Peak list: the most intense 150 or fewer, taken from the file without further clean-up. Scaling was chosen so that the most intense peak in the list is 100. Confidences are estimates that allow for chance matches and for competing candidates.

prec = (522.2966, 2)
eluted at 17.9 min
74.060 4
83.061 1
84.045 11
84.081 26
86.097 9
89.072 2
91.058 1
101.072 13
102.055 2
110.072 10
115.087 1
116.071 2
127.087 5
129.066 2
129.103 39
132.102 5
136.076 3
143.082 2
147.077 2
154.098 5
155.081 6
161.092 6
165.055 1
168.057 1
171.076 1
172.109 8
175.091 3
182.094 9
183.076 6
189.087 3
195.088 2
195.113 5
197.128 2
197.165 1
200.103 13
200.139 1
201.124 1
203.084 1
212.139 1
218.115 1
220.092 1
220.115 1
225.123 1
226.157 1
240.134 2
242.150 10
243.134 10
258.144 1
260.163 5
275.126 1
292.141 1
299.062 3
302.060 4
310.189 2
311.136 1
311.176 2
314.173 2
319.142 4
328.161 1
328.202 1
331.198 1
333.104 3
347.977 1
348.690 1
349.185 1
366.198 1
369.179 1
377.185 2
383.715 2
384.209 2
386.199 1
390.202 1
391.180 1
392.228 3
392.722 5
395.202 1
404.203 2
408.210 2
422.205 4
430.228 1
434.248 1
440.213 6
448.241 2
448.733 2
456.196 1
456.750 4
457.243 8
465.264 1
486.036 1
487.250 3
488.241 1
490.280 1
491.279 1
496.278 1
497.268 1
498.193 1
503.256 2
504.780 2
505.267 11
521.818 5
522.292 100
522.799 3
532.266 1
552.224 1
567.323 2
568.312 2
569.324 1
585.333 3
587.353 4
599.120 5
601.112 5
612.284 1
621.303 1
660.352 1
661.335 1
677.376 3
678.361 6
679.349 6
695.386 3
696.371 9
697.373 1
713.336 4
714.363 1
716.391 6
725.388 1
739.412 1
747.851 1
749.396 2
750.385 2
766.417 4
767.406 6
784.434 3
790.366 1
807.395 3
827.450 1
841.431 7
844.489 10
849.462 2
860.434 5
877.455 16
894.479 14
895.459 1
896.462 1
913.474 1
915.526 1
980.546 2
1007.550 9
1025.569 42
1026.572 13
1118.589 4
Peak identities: 132.102 [y1+] | 260.163 [y2+] | 331.198 [y3+] | 587.353 [y5+] | 716.391 [y6+] | 844.489 [y7+] | 915.526 [y8+] | 200.103 [b2+] | 328.202 [b3+] | 457.243 [b4+] | 585.333 [b5+] | 784.434 [b7+] | 392.722 [b7++] | 456.750 [b8++] | 242.150 [y2-H2O+] | 243.134 [y2-NH3+] | 314.173 [y3-NH3+] | 182.094 [b2-H2O+] | 183.076 [b2-NH3+] | 310.189 [b3-H2O+] | 311.176 [b3-NH3+] | 440.213 [b4-NH3+] | 567.323 [b5-H2O+] | 568.312 [b5-NH3+] | 695.386 [b6-H2O+] | 696.371 [b6-NH3+] | 348.690 [b6-NH3++] | 766.417 [b7-H2O+] | 767.406 [b7-NH3+] | 383.715 [b7-H2O++] | 384.209 [b7-NH3++] | 894.479 [b8-H2O+] | 895.459 [b8-NH3+] | 448.241 [b8-NH3++] | 101.072 [a1+] | 172.109 [a2+] | 328.161 [internal QAQ] | 84.045 [imm. E-H2O] | 84.081 [imm. K-NH3] | 86.097 [imm. L/I] | 102.055 [imm. E] | 697.373 [b6-NH3+ iso1] | 896.462 [b8-NH3+ iso1]
Best match: QAKEKQAQL (prob. 0.99)
PTMs: none
Precursor mass error: +1.5 ppm
Source protein: Nuclear mitotic apparatus protein 1 (NUMA1, Q14980)

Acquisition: Sample from Homo sapiens. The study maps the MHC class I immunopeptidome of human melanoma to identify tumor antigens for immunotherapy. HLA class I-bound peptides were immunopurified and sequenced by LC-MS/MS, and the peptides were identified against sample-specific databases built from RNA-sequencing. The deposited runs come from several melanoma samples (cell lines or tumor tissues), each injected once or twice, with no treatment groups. Recorded for this sample: extract: MHC class I immunoprecipitated peptides. The workflow contained no protease digestion step. Measurements were performed with orbitrap as the instrument.